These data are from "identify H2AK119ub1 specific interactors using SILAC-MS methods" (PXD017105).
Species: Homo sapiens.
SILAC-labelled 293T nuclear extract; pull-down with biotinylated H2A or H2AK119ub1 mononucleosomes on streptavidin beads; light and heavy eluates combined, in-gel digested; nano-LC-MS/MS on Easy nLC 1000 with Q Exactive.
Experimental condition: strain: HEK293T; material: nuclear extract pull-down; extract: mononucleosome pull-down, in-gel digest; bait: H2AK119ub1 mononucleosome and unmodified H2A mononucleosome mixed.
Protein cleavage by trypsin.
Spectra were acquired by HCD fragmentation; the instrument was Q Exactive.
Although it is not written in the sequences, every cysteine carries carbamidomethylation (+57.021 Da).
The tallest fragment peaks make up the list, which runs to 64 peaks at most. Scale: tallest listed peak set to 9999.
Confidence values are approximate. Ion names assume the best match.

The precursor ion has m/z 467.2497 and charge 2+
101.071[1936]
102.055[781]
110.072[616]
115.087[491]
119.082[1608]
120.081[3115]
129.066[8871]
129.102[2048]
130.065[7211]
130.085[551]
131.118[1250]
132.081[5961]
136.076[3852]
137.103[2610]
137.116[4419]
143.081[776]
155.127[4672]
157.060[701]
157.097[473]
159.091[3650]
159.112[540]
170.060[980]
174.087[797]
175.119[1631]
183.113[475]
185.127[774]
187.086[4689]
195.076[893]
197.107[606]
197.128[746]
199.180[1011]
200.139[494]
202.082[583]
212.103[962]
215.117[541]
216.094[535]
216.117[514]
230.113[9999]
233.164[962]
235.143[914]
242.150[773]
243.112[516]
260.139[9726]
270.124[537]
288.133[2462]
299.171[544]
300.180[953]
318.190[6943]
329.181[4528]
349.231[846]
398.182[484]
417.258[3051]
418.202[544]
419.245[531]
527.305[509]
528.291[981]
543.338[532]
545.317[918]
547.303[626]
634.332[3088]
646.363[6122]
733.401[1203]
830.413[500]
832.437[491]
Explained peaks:
155.127 y1 +K(+8)
318.190 y2 +Y
417.258 y3 +V
545.317 y4 +Q
646.363 y5 +T
832.437 y6 +W
288.133 b2 +TW
137.116 y1-18
300.180 y2-18
527.305 y4-18
528.291 y4-17
270.124 b2-18
260.139 a2
329.181 int(TQV)
101.071 immonium Q
136.076 immonium Y
159.091 immonium W
Putative peptide: TWTQVYK(+8) (prob. 0.99)
PTMs: a heavy SILAC label on K7; Chemical formula: C38[13C]6H64N8[15N]2O12; Calculated mass: 932.4847 Da; Mass error: +0.1 ppm; Matched intensity: 42%; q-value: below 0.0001; Protein match: DNA topoisomerase 2-beta (TOP2B, Q02880); Position in protein: 951-957; Species: Homo sapiens; Observed mass: 932.485 Da; Order not fixed by the main ion series: none